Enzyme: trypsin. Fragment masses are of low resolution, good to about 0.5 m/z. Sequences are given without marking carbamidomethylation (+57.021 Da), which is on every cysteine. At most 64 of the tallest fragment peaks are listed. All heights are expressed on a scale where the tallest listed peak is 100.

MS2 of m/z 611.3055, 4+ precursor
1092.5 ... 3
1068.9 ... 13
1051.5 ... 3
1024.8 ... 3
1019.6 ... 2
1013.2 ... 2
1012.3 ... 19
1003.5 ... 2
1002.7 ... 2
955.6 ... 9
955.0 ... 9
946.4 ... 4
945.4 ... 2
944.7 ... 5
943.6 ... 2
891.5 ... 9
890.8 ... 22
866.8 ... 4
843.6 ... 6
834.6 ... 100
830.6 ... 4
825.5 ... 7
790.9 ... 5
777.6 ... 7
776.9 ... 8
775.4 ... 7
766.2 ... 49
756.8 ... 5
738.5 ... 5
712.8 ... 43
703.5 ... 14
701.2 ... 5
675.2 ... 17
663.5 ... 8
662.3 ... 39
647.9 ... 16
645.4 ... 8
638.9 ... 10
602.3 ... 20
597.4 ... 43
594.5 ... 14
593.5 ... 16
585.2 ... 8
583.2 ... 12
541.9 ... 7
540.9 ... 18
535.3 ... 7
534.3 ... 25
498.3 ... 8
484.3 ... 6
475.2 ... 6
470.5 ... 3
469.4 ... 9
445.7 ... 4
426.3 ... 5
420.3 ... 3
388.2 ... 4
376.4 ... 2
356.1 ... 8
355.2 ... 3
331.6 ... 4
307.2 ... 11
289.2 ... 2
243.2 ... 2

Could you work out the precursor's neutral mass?
Evaluating 4 × (m/z − 1.00728) gives 2441.193 Da.

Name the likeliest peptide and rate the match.
MHNDLKEVLLTEEDIQNICK
Match probability: 99%
Also possible: none in contention

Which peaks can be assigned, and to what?
* 834.6 = b14 2+
* 766.2 = b19 3+
* 712.8 = b12 2+ or b18 3+
* 597.4 = b10 2+
* 662.3 = y5
* 534.3 = y4
* 890.8 = b15 2+ or y7
* 1012.3 = b17 2+
* 540.9 = b9 2+
* 675.2 = b17 3+
* 647.9 = b11 2+
* 703.5 = b12-H2O 2+
* 1068.9 = b18 2+
* 583.2 = a5
* 307.2 = y2
* 638.9 = b11-H2O 2+
* 955.0 = b16 2+
* 776.9 = b13 2+
* 663.5 = y5 M+1
* 645.4 = y5-NH3
* 498.3 = b4
* 535.3 = y4 M+1
* 775.4 = y6
* 484.3 = b8 2+
* 738.5 = y12 2+
* 388.2 = y6 2+
* 355.2 = a3
* 420.3 = y3
* 1019.6 = y8
* 289.2 = y2-H2O

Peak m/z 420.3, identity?
The peak at m/z 420.3 is the ion y3, which here means the last 3 residues (ICK), charge 1+.

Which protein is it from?
Hypoxanthine-guanine phosphoribosyltransferase (hpt, P65827), residues 1 to 20.